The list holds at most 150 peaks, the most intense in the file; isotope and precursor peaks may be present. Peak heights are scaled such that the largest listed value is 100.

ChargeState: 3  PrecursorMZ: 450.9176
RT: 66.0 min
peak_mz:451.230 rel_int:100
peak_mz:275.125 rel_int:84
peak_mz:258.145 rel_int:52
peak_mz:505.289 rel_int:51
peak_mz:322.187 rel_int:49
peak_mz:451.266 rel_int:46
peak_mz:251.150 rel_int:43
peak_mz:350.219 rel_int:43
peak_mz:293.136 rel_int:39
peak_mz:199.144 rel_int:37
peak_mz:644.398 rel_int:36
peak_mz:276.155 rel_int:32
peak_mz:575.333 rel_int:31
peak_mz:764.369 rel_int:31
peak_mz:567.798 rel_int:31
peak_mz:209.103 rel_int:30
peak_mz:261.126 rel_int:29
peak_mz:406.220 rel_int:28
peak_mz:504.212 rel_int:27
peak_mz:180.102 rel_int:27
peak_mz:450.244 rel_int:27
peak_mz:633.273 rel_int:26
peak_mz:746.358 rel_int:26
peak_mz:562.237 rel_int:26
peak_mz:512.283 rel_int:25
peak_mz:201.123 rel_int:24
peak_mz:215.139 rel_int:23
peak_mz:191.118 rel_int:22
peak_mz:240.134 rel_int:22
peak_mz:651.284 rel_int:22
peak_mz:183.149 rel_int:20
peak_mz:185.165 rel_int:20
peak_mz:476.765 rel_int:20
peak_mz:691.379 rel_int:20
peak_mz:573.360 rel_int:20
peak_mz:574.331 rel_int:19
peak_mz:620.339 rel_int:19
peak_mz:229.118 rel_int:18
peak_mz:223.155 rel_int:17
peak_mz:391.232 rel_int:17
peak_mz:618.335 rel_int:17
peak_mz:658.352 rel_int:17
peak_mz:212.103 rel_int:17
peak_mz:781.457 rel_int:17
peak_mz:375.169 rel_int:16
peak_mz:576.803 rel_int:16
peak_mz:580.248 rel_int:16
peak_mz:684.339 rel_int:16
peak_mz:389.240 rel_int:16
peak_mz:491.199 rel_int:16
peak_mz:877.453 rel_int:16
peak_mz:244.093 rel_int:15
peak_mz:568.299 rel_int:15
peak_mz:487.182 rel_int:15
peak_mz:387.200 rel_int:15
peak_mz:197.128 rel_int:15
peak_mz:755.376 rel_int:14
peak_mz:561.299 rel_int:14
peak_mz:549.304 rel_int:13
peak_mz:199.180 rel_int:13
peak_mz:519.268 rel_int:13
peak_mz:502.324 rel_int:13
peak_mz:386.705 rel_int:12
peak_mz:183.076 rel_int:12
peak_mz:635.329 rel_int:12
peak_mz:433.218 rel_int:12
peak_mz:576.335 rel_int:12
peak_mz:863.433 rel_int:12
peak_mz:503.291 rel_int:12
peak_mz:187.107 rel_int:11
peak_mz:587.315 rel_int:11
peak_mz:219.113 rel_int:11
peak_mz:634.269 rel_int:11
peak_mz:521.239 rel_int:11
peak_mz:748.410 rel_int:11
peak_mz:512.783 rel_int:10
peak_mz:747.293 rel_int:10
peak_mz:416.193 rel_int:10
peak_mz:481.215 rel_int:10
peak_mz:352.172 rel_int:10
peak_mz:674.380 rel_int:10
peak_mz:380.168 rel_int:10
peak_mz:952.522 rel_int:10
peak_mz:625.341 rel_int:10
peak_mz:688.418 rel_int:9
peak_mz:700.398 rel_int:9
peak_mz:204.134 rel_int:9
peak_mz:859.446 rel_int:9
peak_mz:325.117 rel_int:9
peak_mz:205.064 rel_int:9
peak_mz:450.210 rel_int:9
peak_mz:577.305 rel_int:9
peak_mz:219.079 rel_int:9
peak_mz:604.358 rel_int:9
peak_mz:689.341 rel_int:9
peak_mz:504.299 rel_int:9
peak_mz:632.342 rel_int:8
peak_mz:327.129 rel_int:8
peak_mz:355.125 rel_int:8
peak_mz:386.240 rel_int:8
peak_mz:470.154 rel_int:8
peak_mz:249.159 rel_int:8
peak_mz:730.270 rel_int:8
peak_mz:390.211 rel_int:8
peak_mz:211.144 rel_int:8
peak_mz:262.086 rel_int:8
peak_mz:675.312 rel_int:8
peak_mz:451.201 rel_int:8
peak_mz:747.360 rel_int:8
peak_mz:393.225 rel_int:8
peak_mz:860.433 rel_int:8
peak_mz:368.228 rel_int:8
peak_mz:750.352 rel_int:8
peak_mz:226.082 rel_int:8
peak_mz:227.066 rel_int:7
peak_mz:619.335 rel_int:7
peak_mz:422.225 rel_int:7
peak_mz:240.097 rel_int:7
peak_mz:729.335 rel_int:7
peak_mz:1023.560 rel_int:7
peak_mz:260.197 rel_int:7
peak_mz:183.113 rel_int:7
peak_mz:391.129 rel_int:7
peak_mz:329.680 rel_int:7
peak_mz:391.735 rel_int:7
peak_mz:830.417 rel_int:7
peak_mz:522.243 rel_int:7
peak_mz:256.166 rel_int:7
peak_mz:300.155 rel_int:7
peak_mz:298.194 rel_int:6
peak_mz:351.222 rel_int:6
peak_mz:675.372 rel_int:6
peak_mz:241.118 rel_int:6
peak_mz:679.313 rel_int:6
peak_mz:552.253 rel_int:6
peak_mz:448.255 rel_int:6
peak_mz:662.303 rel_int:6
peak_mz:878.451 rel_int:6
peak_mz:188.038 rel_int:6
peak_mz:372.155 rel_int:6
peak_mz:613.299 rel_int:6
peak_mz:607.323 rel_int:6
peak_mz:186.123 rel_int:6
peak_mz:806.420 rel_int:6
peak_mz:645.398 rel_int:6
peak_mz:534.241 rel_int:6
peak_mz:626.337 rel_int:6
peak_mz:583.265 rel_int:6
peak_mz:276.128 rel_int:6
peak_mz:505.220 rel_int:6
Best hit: VVEAGNHAALLEK
Certainty: 99%
PTMs: none; Molecular formula: C59H99N17O19; Matched intensity: 18%; Bonds covered: 11 of 12; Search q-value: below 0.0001; Taxon: Chlorobaculum tepidum; Measured neutral mass: 1349.731 Da
Fragment matches: 276.155 [y2], 389.240 [y3], 502.324 [y4], 573.360 [y5], 644.398 [y6], 781.457 [y7], 391.232 [y7 2+], 448.255 [y8 2+], 952.522 [y9], 476.765 [y9 2+], 1023.560 [y10], 512.283 [y10 2+], 576.803 [y11 2+], 626.337 [y12 2+], 199.144 [b2], 258.145 [y2-H2O], 567.798 [y11-H2O 2+], 689.341 [b7-H2O], 391.735 [y7 2+ 13C], 512.783 [y10 2+ 13C], 568.299 [y11-H2O 2+ 13C], 577.305 [y11 2+ 13C], 645.398 [y6 13C]
Probably mixed in: LM[Oxidation]NEQDVVIHH, 3+, precursor 450.89. Ions: 261.126 [b2], 293.136 [y2], 375.169 [b3], 406.220 [y3], 504.212 [b4], 505.289 [y4], 604.358 [y5], 747.293 [b6]

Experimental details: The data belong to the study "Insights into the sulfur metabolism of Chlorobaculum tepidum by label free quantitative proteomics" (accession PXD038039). The sample was prepared from Chlorobaculum tepidum TLS. Lysis in S-TRAP buffer, TCEP/IAA, S-TRAP digestion, C18 desalting; nanoLC (C18, 45 min gradient for globules, 180 min for cells) on Orbitrap Fusion Lumos, DDA, HCD. Recorded for this sample: material: whole cell lysate; time: 20 hours post incubation. The proteins underwent trypsin digestion. Fragmentation by HCD.